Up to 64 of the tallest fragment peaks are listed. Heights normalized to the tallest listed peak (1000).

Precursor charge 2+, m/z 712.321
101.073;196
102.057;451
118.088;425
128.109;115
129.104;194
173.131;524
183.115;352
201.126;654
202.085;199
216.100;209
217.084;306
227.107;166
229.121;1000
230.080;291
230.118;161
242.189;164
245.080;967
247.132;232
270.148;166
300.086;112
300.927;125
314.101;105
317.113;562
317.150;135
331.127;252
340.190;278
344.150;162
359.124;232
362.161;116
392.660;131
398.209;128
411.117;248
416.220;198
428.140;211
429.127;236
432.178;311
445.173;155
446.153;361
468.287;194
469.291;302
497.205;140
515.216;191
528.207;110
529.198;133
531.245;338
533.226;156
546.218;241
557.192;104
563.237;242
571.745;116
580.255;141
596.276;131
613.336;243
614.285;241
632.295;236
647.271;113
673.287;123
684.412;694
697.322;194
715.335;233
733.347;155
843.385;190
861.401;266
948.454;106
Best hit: VTSQDTTQSNDEV [99%]
PTMs: none | Chemical formula: C55H90N16O28 | Matched intensity: 52% | Bond coverage: 9 of 12 | Protein: DNA-directed RNA polymerase subunit beta (rpoB, A0A9Q3SW08) | Residues: 1192-1204 | Species: Leuconostoc gasicomitatum | Neutral mass: 1422.627 Da | Order not shown by the fragments: V1-T2, S3-Q4, S9-N10
Assigned peaks: 229.12 is y2-H2O+ | 201.13 is b2+ | 317.11 is SND internal | 173.13 is a2+ | 102.06 is immonium E | 118.09 is y1+ | 183.12 is b2-H2O+ | 531.25 is b5+ | 432.18 is TSQD internal | 861.40 is b8+ | 331.13 is SQD internal | 563.24 is y5+ | 546.22 is y5-NH3+ | 614.29 is b6-H2O+ | 632.30 is b6+ | 715.34 is b7-H2O+ | 359.12 is NDE internal | 247.13 is y2+ | 416.22 is b4+ | 101.07 is immonium Q | 270.15 is b3-H2O+ | 344.15 is y3-H2O+ | 733.35 is b7+ | 445.17 is QSND internal | 317.15 is TSQ internal | 398.21 is b4-H2O+ | 673.29 is y6-H2O+ | 362.16 is y3+

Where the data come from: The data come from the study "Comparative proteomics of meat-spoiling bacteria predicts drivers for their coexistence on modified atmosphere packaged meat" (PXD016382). Sample details: material: bacterial cells; medium: meat simulation medium; time: exponential growth phase. The protease used was trypsin. The peptide ions were fragmented by HCD; the mass spectrometer was Q Exactive HF-X.